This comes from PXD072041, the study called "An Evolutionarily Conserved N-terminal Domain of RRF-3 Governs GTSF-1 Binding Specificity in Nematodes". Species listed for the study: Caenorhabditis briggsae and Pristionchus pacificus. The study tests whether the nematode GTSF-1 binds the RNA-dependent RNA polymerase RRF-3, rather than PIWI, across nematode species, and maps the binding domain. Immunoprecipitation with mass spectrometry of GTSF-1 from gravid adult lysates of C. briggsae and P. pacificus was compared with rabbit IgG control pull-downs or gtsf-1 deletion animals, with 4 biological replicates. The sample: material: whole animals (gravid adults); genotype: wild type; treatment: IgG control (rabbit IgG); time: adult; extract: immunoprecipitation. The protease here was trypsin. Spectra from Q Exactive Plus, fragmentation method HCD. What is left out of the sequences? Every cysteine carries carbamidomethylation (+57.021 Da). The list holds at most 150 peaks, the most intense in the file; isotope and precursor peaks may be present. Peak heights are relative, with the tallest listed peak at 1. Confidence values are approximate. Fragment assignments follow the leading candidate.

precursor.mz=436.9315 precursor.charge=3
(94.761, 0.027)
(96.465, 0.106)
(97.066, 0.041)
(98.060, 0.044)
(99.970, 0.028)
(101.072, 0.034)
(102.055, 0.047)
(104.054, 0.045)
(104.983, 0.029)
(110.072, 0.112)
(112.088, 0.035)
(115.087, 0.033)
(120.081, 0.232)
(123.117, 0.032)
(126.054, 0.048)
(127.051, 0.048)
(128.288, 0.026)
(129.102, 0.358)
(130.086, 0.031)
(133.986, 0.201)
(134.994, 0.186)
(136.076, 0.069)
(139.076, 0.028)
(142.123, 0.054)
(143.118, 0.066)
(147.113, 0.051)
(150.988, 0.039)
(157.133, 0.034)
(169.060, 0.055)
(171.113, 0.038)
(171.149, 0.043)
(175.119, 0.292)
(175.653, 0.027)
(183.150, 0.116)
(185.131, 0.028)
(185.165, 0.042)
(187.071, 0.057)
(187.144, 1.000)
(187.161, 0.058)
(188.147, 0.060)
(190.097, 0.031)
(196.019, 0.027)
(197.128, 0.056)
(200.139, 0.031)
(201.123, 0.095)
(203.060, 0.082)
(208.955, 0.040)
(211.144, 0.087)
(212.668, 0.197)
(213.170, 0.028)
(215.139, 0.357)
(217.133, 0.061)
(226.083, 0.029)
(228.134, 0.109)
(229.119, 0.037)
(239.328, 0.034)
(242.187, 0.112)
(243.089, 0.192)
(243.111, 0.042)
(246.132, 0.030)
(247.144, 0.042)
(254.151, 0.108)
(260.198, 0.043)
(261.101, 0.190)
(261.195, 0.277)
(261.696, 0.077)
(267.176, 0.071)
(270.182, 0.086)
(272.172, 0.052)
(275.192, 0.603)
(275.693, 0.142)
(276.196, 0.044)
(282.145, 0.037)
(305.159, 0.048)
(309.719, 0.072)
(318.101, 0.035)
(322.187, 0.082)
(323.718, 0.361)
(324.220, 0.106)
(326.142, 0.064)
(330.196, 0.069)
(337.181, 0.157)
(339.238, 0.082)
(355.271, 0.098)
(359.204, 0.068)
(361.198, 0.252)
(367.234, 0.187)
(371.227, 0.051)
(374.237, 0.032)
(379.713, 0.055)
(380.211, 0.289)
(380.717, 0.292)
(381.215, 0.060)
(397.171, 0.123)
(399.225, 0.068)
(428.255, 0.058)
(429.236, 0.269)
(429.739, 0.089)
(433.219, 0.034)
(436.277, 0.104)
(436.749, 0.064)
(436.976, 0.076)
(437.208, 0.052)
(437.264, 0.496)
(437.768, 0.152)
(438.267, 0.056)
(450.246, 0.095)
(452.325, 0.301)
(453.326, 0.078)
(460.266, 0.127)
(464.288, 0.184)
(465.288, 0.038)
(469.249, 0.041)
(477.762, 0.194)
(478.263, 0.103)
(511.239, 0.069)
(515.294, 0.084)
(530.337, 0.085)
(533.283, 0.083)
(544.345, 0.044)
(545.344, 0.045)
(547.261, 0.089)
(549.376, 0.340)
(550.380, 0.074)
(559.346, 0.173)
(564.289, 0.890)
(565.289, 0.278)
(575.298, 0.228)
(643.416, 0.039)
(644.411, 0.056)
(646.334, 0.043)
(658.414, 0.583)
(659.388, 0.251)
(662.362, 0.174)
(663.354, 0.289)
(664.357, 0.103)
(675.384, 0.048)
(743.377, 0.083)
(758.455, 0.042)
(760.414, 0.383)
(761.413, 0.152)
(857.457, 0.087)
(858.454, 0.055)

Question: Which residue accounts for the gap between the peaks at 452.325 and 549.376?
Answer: The difference is 97.051, which corresponds to proline (P), residue mass 97.053.

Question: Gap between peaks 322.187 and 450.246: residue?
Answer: For a gap of 128.059, the match is glutamine (Q), with residue mass 128.059.

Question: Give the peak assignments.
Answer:
mz,ion
175.119,y1 +R
322.187,y2 +F
450.246,y3 +Q
564.289,y4 +N
663.354,y5 +V
760.414,y6 +P
857.457,y7 +P
429.236,y7++
477.762,y8++ +P
242.187,b2 +LK
355.271,b3 +I
452.325,b4 +P
549.376,b5 +P
275.192,b5++
323.718,b6++ +P
305.159,y2-NH3
433.219,y3-NH3
547.261,y4-NH3
646.334,y5-NH3
743.377,y6-NH3
469.249,y8-NH3++
339.238,internal KIP
101.072,immonium Q
112.088,immonium R-NH3
120.081,immonium F
275.693,b5++ 13C
276.196,b5++ 13C2
324.220,b6++ 13C
429.739,y7++ 13C
453.326,b4 13C
478.263,y8++ 13C
550.380,b5 13C
565.289,y4 13C
664.357,y5 13C
761.413,y6 13C
858.454,y7 13C

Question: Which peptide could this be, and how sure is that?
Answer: LKIPPPVNQFR
Match confidence: 0.99

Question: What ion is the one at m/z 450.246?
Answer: You are looking at y3 at m/z 450.246, which corresponds to the last 3 residues (QFR), charge 1+.

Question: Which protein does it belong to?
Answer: 60S ribosomal protein L7a (WBGene00273419, A0A454XY42, Pristionchus pacificus), residues 100 to 110.